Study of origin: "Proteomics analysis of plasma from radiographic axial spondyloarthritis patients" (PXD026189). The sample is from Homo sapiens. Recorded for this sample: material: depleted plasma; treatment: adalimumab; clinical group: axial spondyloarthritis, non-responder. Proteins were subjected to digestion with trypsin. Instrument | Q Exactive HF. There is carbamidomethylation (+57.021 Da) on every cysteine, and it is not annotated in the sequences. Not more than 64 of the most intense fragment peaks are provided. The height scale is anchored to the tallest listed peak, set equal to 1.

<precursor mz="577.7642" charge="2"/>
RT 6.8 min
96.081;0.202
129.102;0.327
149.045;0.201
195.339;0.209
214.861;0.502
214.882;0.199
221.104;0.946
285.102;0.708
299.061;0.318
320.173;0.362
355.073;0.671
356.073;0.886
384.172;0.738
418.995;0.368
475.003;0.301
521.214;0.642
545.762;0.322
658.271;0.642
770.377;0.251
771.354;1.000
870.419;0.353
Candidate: M[Oxidation]HVLHCQ[Deamidated]GR
Reliability: 95%
Modified residues: oxidation on M1 and deamidation on Q7
Formula: C46H75N17O14S2
Calculated mass: 1153.5121 Da
Share of listed intensity explained: 56%
Backbone bonds with an ion: 4 of 8
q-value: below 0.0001
Protein match: Complement component C7 (C7, P10643)
Residues: 745-753
Organism: Homo sapiens
Order taken from the database: M1-H2, C6-R9
Marked peaks:
  221.104 b2-64
  285.102 b2
  320.173 b3-64
  384.172 b3
  521.214 y4
  545.762 precursor-64^2+
  658.271 y5
  771.354 y6
  870.419 y7